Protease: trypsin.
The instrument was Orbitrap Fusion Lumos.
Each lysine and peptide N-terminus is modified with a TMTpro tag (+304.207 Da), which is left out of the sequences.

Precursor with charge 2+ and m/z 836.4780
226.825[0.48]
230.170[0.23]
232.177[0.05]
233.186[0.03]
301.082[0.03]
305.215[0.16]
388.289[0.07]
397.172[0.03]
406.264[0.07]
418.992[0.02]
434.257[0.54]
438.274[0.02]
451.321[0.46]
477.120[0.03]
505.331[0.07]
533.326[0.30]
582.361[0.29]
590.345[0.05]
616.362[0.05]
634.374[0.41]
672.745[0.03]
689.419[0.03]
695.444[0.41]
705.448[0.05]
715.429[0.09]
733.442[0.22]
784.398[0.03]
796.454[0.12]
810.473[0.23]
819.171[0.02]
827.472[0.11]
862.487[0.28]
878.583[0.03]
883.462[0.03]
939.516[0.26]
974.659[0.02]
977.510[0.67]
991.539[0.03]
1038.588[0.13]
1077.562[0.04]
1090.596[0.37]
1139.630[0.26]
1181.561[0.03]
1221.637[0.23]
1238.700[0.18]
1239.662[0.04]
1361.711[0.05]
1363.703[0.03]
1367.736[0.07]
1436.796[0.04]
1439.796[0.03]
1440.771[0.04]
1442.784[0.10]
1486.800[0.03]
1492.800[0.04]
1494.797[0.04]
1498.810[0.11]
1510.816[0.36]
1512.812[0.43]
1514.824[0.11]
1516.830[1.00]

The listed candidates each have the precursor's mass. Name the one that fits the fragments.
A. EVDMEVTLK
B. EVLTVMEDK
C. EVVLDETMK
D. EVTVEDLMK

EVTVEDLMK, labeled D. Counting the matched b and y ions gives 6 for A, 6 for B, 8 for C and 16 for D.

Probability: 0.99
Assignments: 451.321 = y1; 582.361 = y2; 695.444 = y3; 810.473 = y4; 939.516 = y5; 1038.588 = y6; 1139.630 = y7; 1238.700 = y8; 434.257 = b1; 533.326 = b2; 634.374 = b3; 733.442 = b4; 862.487 = b5; 977.510 = b6; 1090.596 = b7; 1221.637 = b8; 616.362 = b3-H2O; 715.429 = b4-H2O; 406.264 = a1; 505.331 = a2; 705.448 = a4; 827.472 = precursor-H2O++; 305.215 = intact tag